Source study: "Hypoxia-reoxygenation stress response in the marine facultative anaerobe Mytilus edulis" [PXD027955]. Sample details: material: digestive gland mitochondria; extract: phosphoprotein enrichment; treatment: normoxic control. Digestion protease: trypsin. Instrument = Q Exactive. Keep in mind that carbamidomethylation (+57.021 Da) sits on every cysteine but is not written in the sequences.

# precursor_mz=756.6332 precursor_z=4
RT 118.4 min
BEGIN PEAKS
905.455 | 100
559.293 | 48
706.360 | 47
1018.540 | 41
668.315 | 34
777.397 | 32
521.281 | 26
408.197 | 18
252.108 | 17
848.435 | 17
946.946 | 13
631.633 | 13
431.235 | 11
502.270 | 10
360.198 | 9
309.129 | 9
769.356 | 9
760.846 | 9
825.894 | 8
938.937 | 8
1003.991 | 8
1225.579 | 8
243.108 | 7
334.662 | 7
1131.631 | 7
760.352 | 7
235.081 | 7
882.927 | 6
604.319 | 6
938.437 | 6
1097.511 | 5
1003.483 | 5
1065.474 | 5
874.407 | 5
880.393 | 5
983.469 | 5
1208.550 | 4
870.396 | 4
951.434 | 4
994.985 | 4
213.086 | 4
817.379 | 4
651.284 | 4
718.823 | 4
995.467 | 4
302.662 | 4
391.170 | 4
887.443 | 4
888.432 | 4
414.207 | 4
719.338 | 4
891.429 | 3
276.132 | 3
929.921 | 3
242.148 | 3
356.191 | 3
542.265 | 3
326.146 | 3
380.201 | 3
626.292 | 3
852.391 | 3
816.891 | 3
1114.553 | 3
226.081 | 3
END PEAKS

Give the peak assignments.
360.198  y3 +GQR
431.235  y4 +A
502.270  y5 +A
559.293  y6 +G
706.360  y7 +F
777.397  y8 +A
848.435  y9 +A
905.455  y10 +G
1018.540  y11 +I
1131.631  y12 +L
252.108  b2 +NH
309.129  b3 +G
408.197  b4 +V
521.281  b5 +I
668.315  b6 +M[Oxidation]
334.662  b6²⁺
880.393  b8 +PD
951.434  b9 +A
1065.474  b10 +N
769.356  b14²⁺
825.894  b15²⁺ +L
946.946  b17²⁺ +NQ
631.633  b17³⁺
1003.483  b18²⁺ +L
414.207  y4-NH3
542.265  y6-NH3
888.432  y10-NH3
235.081  b2-NH3
391.170  b4-NH3
604.319  b6-CH4SO
651.284  b6-NH3
326.146  b6-NH3²⁺
760.352  b14-H2O²⁺
760.846  b14-NH3²⁺
816.891  b15-H2O²⁺
817.379  b15-NH3²⁺
874.407  b16-NH3²⁺
938.437  b17-NH3²⁺
380.201  a4
213.086  PD internal
242.148  QL internal
243.108  NQ internal
276.132  AFG internal
356.191  LNQ internal
938.937  b17-NH3²⁺ iso1
1003.991  b18²⁺ iso1

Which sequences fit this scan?
NHGVIM[Oxidation]PDANKENTLNQLIGAAFGAAGQR, probability 99%

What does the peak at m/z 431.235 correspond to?
The m/z 431.235 peak is y4, meaning the last 4 residues (AGQR), charge 1+.

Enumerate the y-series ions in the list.
y3, y4, y5, y6, y7, y8, y9, y10, y11 and y12.

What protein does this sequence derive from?
methylmalonate-semialdehyde dehydrogenase (CoA acylating) (MEDL_13616, A0A8S3QX71), residues 272 to 300.

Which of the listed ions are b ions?
b2, b3, b4, b5, b6, b8, b9, b10, b14, b15, b17 and b18.